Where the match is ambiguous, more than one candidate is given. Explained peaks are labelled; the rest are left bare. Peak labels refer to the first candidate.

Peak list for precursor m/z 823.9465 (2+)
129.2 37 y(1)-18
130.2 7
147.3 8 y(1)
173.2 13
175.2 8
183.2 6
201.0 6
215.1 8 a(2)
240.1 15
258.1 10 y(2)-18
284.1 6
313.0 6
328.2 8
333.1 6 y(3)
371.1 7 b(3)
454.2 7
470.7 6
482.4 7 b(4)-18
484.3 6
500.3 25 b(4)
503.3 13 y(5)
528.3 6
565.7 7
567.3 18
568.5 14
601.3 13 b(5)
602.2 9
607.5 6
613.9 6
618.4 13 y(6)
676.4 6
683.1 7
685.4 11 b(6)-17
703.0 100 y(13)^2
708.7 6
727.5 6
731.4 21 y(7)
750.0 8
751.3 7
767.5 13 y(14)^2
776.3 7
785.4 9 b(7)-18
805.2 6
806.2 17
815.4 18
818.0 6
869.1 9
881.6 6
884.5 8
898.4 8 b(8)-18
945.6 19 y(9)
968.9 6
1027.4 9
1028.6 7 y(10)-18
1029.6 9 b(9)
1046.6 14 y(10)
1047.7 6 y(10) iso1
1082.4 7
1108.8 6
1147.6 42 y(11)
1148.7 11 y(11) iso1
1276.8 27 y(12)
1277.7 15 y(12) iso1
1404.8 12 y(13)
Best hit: IEKETTTIIDGLGEK (prob. 99%)
Chemical formula: C71H123N17O27
Mass error: +0.6 ppm
Cleavages seen: 11 of 14
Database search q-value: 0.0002
Neutral mass: 1645.878 Da

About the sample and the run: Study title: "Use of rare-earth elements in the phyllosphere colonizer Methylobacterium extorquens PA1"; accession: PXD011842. Sample species: Methylorubrum extorquens PA1. Recorded for this sample: strain: PA1; material: bacterial cells. The digestion used trypsin. These are HCD spectra acquired on Orbitrap Fusion. MS2 resolution: low (0.5 m/z tolerance).